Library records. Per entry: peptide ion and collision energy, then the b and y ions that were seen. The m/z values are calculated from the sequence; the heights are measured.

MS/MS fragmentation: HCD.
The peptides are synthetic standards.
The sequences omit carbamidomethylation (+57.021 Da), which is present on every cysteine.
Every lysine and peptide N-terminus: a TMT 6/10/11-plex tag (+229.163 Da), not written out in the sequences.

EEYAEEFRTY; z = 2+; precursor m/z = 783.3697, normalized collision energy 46
182.08:17 <y(1)>; 283.13:13 <y(2)>; 359.21:54 <b(1)>; 439.23:7 <y(3)>; 488.26:100 <b(2)>; 586.30:25 <y(4)>; 651.32:84 <b(3)>; 715.34:7 <y(5)>
722.36:58 <b(4)>; 844.38:2 <y(6)>; 851.40:42 <b(5)>; 915.42:7 <y(7)>; 980.44:16 <b(6)>; 1078.48:5 <y(8)>; 1127.51:3 <b(7)>; 1207.53:3 <y(9)>

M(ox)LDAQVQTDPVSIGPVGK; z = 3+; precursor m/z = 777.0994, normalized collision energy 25
315.21:19 <y(4) 2+>; 343.72:10 <y(5) 2+>; 376.28:10 <y(1)>; 433.30:24 <y(2)>; 541.84:19 <y(9) 2+>; 629.42:67 <y(4)>; 676.35:5 <b(4)>; 686.44:100 <y(5)>
799.52:14 <y(6)>; 804.41:29 <b(5)>; 886.56:24 <y(7)>; 903.48:29 <b(6)>; 1031.54:14 <b(7)>; 1082.68:14 <y(9)>; 1132.59:10 <b(8)>; 1247.61:57 <b(9)>

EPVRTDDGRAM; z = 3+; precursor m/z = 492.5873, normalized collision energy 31
150.06:12 <y(1)>; 221.10:5 <y(2)>; 332.64:1 <y(6) 2+>; 356.22:18 <b(4) 2+>; 359.21:36 <b(1)>; 383.16:3 <y(7) 2+>; 406.75:3 <b(5) 2+>; 434.22:66 <y(4)>
456.27:15 <b(2)>; 464.26:58 <b(6) 2+>; 521.77:100 <b(7) 2+>; 549.24:32 <y(5)>; 555.33:12 <b(3)>; 559.27:51 <y(10) 2+>; 765.32:16 <y(7)>

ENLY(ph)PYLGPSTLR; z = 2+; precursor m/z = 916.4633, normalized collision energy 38
175.12:58 <y(1)>; 288.20:13 <y(2)>; 359.21:73 <b(1)>; 372.22:6 <y(7) 2+>; 389.25:7 <y(3)>; 473.26:75 <b(2)>; 476.28:4 <y(4)>; 573.34:24 <y(5)>
586.34:67 <b(3)>; 630.36:54 <y(6)>; 743.44:18 <y(7)>; 829.37:73 <b(4)>; 906.50:5 <y(8)>; 1003.56:100 <y(9)>; 1089.49:19 <b(6)>; 1202.57:17 <b(7)>
1246.59:10 <y(10)>; 1259.59:13 <b(8)>; 1359.67:13 <y(11)>; 1473.71:11 <y(12)>; 1657.81:9 <b(12)>

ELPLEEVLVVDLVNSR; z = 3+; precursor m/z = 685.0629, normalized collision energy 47
175.12:17 <y(1)>; 262.15:7 <y(2)>; 359.21:46 <b(1)>; 376.19:9 <y(3)>; 472.30:100 <b(2)>; 475.26:9 <y(4)>; 569.35:14 <b(3)>; 588.35:40 <y(5)>
682.43:52 <b(4)>; 703.37:16 <y(6)>; 802.44:19 <y(7)>; 811.48:49 <b(5)>; 901.51:14 <y(8)>; 940.52:55 <b(6)>; 1014.59:8 <y(9)>; 1039.59:7 <b(7)>

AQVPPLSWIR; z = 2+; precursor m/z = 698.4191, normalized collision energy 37
175.12:35 <y(1)>; 288.20:3 <y(2)>; 301.21:34 <b(1)>; 429.27:94 <b(2)>; 434.76:3 <y(7) 2+>; 474.28:3 <y(3)>; 528.33:86 <b(3)>; 561.31:4 <y(4)>
625.39:4 <b(4)>; 674.40:2 <y(5)>; 771.45:10 <y(6)>; 835.52:10 <b(6)>; 868.50:100 <y(7)>; 922.56:20 <b(7)>; 967.57:18 <y(8)>; 1095.63:21 <y(9)>
1108.64:6 <b(8)>

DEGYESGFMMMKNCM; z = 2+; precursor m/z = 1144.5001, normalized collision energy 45
310.09:3 <y(2)>; 345.20:100 <b(1)>; 474.24:47 <b(2)>; 531.26:51 <b(3)>; 694.32:29 <b(4)>; 781.39:9 <y(4)>; 823.37:30 <b(5)>; 910.40:14 <b(6)>
912.43:6 <y(5)>; 967.42:27 <b(7)>; 1043.47:3 <y(6)>; 1114.49:22 <b(8)>; 1245.53:10 <b(9)>; 1376.57:2 <b(10)>

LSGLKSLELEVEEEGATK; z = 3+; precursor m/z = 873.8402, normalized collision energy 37
343.25:34 <b(1)>; 376.28:50 <y(1)>; 430.29:9 <b(2)>; 477.32:23 <y(2)>; 479.33:12 <b(5) 2+>; 487.31:5 <b(3)>; 522.84:9 <b(6) 2+>; 548.36:14 <y(3)>
579.39:12 <b(7) 2+>; 605.38:46 <y(4)>; 643.91:78 <b(8) 2+>; 700.45:36 <b(9) 2+>; 734.42:23 <y(5)>; 764.97:100 <b(10) 2+>; 814.51:31 <b(11) 2+>; 863.47:23 <y(6)>
879.03:26 <b(12) 2+>; 943.55:21 <b(13) 2+>; 992.51:25 <y(7)>; 1008.07:9 <b(14) 2+>; 1036.58:7 <b(15) 2+>; 1072.10:6 <b(16) 2+>; 1091.58:15 <y(8)>; 1139.13:7 <y(17) 2+>
1220.62:8 <y(9)>; 1333.70:10 <y(10)>

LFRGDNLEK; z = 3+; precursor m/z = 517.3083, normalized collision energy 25
323.72:7 <b(3) 2+>; 343.25:3 <b(1)>; 376.28:23 <y(1)>; 409.74:100 <b(5) 2+>; 466.76:11 <b(6) 2+>; 490.32:2 <b(2)>; 505.32:24 <y(2)>; 523.30:4 <b(7) 2+>
587.82:7 <b(8) 2+>; 604.34:3 <y(8) 2+>; 618.40:7 <y(3)>; 732.45:32 <y(4)>; 818.47:1 <b(5)>; 904.49:3 <y(6)>

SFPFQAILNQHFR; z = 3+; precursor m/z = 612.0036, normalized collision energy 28
175.12:12 <y(1)>; 230.13:3 <y(3) 2+>; 294.16:1 <y(4) 2+>; 317.20:2 <b(1)>; 322.19:23 <y(2)>; 351.18:11 <y(5) 2+>; 407.72:26 <y(6) 2+>; 459.25:20 <y(3)>
464.27:100 <b(2)>; 499.78:12 <y(8) 2+>; 561.32:3 <b(3)>; 563.81:4 <y(9) 2+>; 587.30:17 <y(4)>; 701.35:63 <y(5)>; 708.39:45 <b(4)>; 756.91:5 <b(11) 2+>
814.43:66 <y(6)>; 830.45:3 <b(12) 2+>; 836.45:15 <b(5)>; 907.49:39 <b(6)>; 927.52:21 <y(7)>; 998.55:24 <y(8)>; 1020.57:9 <b(7)>; 1126.61:4 <y(9)>
1133.66:2 <b(8)>

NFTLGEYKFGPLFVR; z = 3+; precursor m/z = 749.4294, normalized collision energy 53
175.12:76 <y(1)>; 274.19:10 <y(2)>; 344.21:100 <b(1)>; 421.26:7 <y(3)>; 491.28:40 <b(2)>; 592.33:34 <b(3)>; 631.39:5 <y(5)>; 688.41:9 <y(6)>
705.41:10 <b(4)>; 706.40:7 <b(8) 2+>; 762.43:12 <b(5)>; 835.48:4 <y(7)>; 891.48:12 <b(6)>; 1054.54:2 <b(7)>